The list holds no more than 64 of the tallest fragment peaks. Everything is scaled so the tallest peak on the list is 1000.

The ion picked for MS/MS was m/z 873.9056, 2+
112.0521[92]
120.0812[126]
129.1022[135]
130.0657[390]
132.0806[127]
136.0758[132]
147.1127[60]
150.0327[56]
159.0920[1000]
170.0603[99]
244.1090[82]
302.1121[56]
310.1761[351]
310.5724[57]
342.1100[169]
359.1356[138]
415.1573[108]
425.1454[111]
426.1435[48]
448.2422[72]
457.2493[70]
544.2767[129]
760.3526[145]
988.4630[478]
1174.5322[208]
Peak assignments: y1 (147.1127); y2 (310.1761); y3 (457.2493); y4 (544.2767); y6 (760.3526); y8 (988.4630); y9 (1174.5322); b2 (244.1090); b3 (359.1356); y1-H2O (129.1022); int. WD (302.1121); immonium F (120.0812); immonium Y (136.0758); immonium W (159.0920)
Proposed sequence: WGDTLWDLSESFYK (prob. 0.99)
Monoisotopic mass: 1745.7937 Da | Precursor mass error: +1.7 ppm | Explained intensity: 70% | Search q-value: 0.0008 | From protein: LysM domain-containing protein (TPE_2221, S5ZWD8) | Residues: 336-349 | Order taken from the database: W1-G2, T4-L5, D7-L8, S9-E10

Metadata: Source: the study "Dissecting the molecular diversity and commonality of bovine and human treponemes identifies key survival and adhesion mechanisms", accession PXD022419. Sample details: organism: Treponema pedis; material: cell pellet. The protease here was trypsin. Source instrument: Q Exactive.